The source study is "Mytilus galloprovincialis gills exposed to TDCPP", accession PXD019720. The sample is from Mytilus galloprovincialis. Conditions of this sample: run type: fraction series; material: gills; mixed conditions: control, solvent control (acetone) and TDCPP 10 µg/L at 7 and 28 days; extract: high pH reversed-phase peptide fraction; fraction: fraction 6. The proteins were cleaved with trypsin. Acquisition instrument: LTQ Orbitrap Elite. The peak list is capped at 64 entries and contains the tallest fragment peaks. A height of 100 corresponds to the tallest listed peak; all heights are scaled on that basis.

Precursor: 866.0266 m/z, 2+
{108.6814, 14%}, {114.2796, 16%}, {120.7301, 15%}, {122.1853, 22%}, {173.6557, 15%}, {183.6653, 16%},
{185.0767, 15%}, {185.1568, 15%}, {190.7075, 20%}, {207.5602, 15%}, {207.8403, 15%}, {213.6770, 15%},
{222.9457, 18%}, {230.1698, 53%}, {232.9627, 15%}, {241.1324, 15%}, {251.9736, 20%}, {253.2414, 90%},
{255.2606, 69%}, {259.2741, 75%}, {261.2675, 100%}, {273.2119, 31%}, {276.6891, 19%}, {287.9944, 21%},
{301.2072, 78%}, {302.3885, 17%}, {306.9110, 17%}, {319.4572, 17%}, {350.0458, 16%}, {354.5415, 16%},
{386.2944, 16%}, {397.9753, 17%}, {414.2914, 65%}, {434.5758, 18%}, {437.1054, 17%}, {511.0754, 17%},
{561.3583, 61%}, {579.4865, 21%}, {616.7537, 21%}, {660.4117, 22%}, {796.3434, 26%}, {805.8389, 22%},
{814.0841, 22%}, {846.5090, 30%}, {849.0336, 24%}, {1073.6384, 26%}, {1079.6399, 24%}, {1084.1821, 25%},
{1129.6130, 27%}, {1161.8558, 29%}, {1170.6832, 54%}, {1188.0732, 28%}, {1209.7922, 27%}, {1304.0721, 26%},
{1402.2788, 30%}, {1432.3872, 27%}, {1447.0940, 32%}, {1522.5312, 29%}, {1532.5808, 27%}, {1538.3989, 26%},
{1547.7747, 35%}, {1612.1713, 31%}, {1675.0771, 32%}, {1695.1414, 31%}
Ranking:
#1 [TMT6plex]-ALFPNIEDILK[TMT6plex] (secure)
PTMs: a TMT 6/10/11-plex tag on the N-terminus and a TMT 6/10/11-plex tag on K11; Formula: C76[13C]8H137N15[15N]2O21; Monoisotopic mass: 1730.0384 Da; Matched intensity: 24%; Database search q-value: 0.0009; Taxon: Mytilus galloprovincialis; Precursor neutral mass: 1730.039 Da; Residues whose order the peaks leave open: N5-I6, E7-D8, I9-K11
Ions assigned:
846.51 y5
1073.64 y7
1170.68 y8
301.21 b1
414.29 b2
561.36 b3
1129.61 b8
273.21 a1
386.29 a2
230.17 tag ion